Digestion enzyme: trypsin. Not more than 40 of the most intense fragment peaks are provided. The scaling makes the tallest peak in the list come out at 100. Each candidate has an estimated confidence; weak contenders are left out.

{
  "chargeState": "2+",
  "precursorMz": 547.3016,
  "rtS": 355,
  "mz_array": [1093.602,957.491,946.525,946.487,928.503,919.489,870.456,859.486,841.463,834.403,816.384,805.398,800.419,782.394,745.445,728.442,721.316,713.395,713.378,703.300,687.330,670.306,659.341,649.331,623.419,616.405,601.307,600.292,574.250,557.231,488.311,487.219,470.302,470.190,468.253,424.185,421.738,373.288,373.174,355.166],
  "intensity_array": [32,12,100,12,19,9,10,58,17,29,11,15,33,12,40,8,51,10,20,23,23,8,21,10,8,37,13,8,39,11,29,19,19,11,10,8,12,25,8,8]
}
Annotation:
355.166 → internal EKD-H2O
373.174 → internal EKD
373.288 → y3
421.738 → y7-NH3++
470.302 → y4-H2O
487.219 → internal NEKD
488.311 → y4
616.405 → y5
703.300 → b6-H2O
721.316 → b6
745.445 → y6
816.384 → b7-H2O
834.403 → b7
859.486 → y7
928.503 → y8-H2O
946.525 → y8
Match: FSNEKDLLK
Posterior probability: 99%
PTMs: none
Theoretical neutral mass: 1092.5815 Da
Intensity explained: 58%
Bonds covered: 7 of 8
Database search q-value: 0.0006
Protein: Elongation factor 1-gamma, putative (PBK173_000413000, A0A122ISF6)
Protein positions: 264-272
Measured neutral mass: 1092.589 Da